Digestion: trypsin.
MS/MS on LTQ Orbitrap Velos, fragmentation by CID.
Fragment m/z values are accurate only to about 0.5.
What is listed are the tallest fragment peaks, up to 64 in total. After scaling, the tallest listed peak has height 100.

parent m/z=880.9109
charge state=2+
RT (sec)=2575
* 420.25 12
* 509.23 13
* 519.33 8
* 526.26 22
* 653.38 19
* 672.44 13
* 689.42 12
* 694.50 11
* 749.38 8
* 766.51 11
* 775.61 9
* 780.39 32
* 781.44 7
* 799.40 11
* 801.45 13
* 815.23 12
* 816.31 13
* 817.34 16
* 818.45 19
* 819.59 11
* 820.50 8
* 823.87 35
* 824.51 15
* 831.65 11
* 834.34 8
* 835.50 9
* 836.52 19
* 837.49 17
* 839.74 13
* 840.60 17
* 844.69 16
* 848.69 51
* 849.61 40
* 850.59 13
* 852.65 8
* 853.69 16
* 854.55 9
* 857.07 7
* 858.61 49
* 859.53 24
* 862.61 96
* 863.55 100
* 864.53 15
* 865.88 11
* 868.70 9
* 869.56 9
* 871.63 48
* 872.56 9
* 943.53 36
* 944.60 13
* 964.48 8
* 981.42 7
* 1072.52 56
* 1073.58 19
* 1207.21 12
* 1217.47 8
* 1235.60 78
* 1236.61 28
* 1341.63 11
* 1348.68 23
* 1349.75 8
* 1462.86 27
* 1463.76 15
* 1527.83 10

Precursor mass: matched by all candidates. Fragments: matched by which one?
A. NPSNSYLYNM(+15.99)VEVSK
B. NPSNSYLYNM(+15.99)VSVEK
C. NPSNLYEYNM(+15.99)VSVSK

C. b and y ions that find a matching peak: 5 for A, 4 for B and 16 for C.

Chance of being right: 0.99
Assigned peaks: y10 = 1235.60, y9 = 1072.52, precursor-H2O++ = 871.63, y8 = 943.53, y14++ = 823.87, y7 = 780.39, y10 M+1 = 1236.61, y12 = 1462.86, y11 = 1348.68, b5 = 526.26, y9 M+1 = 1073.58, b7 = 818.45, y12 M+1 = 1463.76, b6-NH3 = 672.44, b5-NH3 = 509.23, y8 M+1 = 944.60, b7-NH3 = 801.45, y4 = 420.25, b6 = 689.42, b7 M+1 = 819.59, b11 = 1341.63, b13 = 1527.83, y13++ = 775.61, y11 M+1 = 1349.75, y5 = 519.33, y10-H2O = 1217.47, b8-NH3 = 964.48, y7 M+1 = 781.44, b8 = 981.42